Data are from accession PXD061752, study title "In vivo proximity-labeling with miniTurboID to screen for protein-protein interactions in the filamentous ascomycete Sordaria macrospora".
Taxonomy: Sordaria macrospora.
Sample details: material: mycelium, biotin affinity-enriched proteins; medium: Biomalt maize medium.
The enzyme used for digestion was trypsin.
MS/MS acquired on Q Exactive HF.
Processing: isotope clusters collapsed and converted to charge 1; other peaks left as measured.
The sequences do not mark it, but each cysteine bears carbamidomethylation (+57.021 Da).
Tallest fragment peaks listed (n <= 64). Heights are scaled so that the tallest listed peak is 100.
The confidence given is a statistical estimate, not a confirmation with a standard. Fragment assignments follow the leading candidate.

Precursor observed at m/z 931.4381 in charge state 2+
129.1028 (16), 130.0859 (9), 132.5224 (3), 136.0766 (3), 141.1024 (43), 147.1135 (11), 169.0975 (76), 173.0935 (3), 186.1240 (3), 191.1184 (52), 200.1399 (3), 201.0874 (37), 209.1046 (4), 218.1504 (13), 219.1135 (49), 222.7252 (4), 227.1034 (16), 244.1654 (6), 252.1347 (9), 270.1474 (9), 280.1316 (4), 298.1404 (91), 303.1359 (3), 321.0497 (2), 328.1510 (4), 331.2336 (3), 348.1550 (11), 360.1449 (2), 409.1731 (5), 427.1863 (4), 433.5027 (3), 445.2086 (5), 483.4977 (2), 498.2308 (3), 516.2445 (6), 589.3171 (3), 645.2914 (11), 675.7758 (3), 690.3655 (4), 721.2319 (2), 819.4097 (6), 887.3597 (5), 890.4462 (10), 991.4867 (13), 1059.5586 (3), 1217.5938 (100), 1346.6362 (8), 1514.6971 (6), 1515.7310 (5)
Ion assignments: 147.1135 y1 +K; 218.1504 y2 +A; 331.2336 y3 +I; 589.3171 y5 +EE; 690.3655 y6 +T; 819.4097 y7 +E; 890.4462 y8 +A; 991.4867 y9 +T; 1217.5938 y11 +PE; 1346.6362 y12 +E; 1514.6971 y14 +PA; 219.1135 b2 +FA; 348.1550 b3 +E; 445.2086 b4 +P; 516.2445 b5 +A; 645.2914 b6 +E; 129.1028 y1-H2O; 130.0859 y1-NH3; 200.1399 y2-H2O; 498.2308 b5-H2O; 191.1184 a2; 141.1024 int PA-CO; 169.0975 int PA; 173.0935 int TA; 201.0874 int AE; 227.1034 int EP; 280.1316 int AEP-H2O; 298.1404 int AEP; 328.1510 int PET
Candidate peptides:
1) FAEPAEPETAETEEIAK | 0.99
Precursor mass error: -0.7 ppm
Matched intensity: 89%
Bond coverage: 13 of 16
Protein: DUF676 domain-containing protein (SMACR_07853, A0A8S8ZFI6)
Position in protein: 406-422
Observed mass: 1860.862 Da
Residues whose order the peaks leave open: F1-A2, P7-E8